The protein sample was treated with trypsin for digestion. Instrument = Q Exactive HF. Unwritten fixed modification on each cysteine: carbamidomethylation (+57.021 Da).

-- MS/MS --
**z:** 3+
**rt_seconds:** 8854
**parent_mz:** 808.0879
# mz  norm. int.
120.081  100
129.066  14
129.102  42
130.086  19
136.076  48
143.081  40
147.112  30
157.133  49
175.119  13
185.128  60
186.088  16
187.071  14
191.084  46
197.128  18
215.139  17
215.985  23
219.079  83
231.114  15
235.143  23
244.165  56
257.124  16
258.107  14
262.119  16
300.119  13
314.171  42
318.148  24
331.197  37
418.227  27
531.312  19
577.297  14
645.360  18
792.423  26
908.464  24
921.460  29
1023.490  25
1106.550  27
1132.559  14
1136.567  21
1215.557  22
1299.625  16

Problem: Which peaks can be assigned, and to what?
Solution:
Imm-F 120.081
internal AG 129.066
y1-H2O+ 129.102
y1-NH3+ 130.086
y1+ 147.112
a2+ 157.133
b2+ 185.128
internal GQ 186.088
y2+ 244.165
internal AGQ 257.124
internal QE 258.107
internal FN 262.119
b3+ 314.171
y3+ 331.197
y4+ 418.227
y5+ 531.312
y6+ 645.360
y7+ 792.423
y8+ 921.460
y10+ 1106.550

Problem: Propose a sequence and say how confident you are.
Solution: {"LAEIEKETFALAGQEFNLSSPK": "confident"}

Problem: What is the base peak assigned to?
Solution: The peak at m/z 120.081 comes from Imm-F, that is, the immonium ion of phenylalanine.

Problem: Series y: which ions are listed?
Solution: y1, y2, y3, y4, y5, y6, y7, y8 and y10.